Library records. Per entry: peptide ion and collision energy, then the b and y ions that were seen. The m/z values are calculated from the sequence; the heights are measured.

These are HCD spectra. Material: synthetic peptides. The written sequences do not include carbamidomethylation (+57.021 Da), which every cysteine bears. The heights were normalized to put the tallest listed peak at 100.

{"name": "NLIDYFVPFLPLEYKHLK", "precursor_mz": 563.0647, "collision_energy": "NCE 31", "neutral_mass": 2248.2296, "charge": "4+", "peaks": [[1027.59, 100, "y8"], [692.90, 96, "y11 2+"], [462.27, 63, "y11 3+"], [514.30, 51, "y8 2+"], [570.84, 37, "y9 2+"], [766.38, 26, "b6"], [619.31, 24, "b5"], [228.13, 21, "b2"], [456.25, 20, "b4"], [397.26, 16, "y3"], [1140.68, 15, "y9"], [644.38, 14, "y10 2+"], [341.22, 12, "b3"], [688.41, 12, "y5"], [817.46, 11, "y6"], [930.54, 8, "y7"], [147.11, 7, "y1"], [260.20, 7, "y2"], [344.71, 7, "y5 2+"], [525.35, 7, "y4"], [742.44, 5, "y12 2+"], [1287.75, 4, "y10"], [1384.80, 3, "y11"], [465.77, 2, "y7 2+"], [865.45, 2, "b7"], [1011.56, 1, "y16 2+"]]}

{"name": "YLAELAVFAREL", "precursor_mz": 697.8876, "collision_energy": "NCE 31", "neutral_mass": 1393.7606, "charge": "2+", "peaks": [[805.46, 100, "y7"], [1118.62, 84, "y10"], [277.15, 80, "b2"], [635.35, 64, "y5"], [734.42, 64, "y6"], [918.54, 54, "y8"], [1047.58, 36, "y9"], [348.19, 33, "b3"], [477.23, 26, "b4"], [488.28, 23, "y4"], [417.25, 11, "y3"], [661.36, 8, "b6"], [590.32, 7, "b5"], [1231.70, 6, "y11"], [132.10, 3, "y1"], [1134.63, 3, "b10"], [632.34, 2, "b11 2+"], [760.42, 2, "b7"], [261.14, 1, "y2"]]}

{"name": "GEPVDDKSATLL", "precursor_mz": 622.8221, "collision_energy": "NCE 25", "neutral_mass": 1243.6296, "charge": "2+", "peaks": [[529.79, 100, "y10 2+"], [862.45, 7, "y8"], [1058.57, 6, "y10"], [187.07, 4, "b2"], [245.19, 4, "y2"], [1000.46, 4, "b10"], [132.10, 2, "y1"], [557.27, 2, "b11 2+"], [961.52, 2, "y9"], [284.12, 1, "b3"], [383.19, 1, "b4"], [500.73, 1, "b10 2+"], [747.42, 1, "y7"], [1113.54, 1, "b11"]]}

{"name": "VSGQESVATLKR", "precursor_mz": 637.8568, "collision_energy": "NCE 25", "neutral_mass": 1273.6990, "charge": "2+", "peaks": [[588.32, 100, "y11 2+"], [544.81, 90, "y10 2+"], [774.48, 50, "y7"], [903.53, 46, "y8"], [588.38, 41, "y5"], [1088.61, 26, "y10"], [687.45, 23, "y6"], [175.12, 18, "y1"], [187.11, 16, "b2"], [372.19, 15, "b4"], [517.35, 15, "y4"], [501.23, 12, "b5"], [1175.64, 11, "y11"], [516.30, 10, "y9 2+"], [416.30, 8, "y3"], [303.21, 7, "y2"], [588.26, 5, "b6"], [687.33, 5, "b7"], [452.27, 3, "y8 2+"], [758.37, 3, "b8"], [1031.58, 3, "y9"]]}